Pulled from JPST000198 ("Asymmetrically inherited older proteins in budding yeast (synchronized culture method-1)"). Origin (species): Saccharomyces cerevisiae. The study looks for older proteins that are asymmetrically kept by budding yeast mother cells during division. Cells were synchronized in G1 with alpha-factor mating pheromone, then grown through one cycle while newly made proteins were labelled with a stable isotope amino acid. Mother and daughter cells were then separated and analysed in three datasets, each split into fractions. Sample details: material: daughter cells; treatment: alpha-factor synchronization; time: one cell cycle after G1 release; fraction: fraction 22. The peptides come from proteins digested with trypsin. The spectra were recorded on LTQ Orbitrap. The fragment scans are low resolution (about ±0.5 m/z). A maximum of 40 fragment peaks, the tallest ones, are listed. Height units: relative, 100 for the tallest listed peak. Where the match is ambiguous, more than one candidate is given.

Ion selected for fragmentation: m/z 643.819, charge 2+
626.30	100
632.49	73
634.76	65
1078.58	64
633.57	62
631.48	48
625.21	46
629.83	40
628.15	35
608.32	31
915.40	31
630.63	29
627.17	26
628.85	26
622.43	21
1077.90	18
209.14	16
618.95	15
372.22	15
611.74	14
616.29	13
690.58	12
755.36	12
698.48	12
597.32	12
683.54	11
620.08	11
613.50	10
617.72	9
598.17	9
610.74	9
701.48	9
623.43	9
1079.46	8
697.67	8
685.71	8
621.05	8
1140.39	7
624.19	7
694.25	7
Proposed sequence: AHYC[Carbamidomethyl]GTPYLAK[Label:13C(6)] (prob. 99%)
Matched intensity: 27% | Neutral mass: 1285.623 Da
Fragment ions: 634.76 (prec-H2O 2+), 1078.58 (y9), 608.32 (y10 2+), 915.40 (y8), 209.14 (b2), 372.22 (b3), 755.36 (y7), 698.48 (y6), 597.32 (y5), 1079.46 (y9 isotope)